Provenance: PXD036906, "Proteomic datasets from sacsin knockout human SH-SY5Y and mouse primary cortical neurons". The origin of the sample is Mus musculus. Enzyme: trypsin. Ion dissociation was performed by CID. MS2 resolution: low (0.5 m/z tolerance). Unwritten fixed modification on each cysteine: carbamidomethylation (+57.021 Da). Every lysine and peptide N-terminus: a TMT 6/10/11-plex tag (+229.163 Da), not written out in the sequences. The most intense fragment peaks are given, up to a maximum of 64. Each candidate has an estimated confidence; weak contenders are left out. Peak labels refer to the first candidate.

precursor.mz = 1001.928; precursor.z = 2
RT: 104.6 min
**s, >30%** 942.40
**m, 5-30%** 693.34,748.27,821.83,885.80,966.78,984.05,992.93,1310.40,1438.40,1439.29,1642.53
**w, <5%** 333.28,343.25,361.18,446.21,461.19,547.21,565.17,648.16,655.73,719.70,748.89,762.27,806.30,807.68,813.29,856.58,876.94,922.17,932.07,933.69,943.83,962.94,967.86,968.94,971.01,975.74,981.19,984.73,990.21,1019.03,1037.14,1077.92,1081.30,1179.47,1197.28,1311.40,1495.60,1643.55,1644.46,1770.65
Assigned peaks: 361.18: y3+ | 565.17: y5+ | 693.34: y6+ | 1081.30: y9+ | 648.16: b3+ | 762.27: b4+ | 922.17: b5+ | 1197.28: b7+ | 1310.40: b8+ | 1438.40: b9+ | 1495.60: b10+ | 1642.53: b11+ | 1770.65: b12+ | 992.93: prec-H2O++ | 1311.40: b8+ isotope | 1439.29: b9+ isotope | 1643.55: b11+ isotope
Best match: ECENCDCLQGFQLT (99%)
Mods: only the fixed ones
Formula: C78[13C]4H128N21[15N]O30S3
Matched intensity: 35%
Cleavages seen: 9 of 13
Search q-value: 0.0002
From protein: Tubulin beta-3 chain (Tubb3, Q9ERD7)
Protein positions: 123-136
Order not shown by the fragments: E1-E3, D6-C7, L13-T14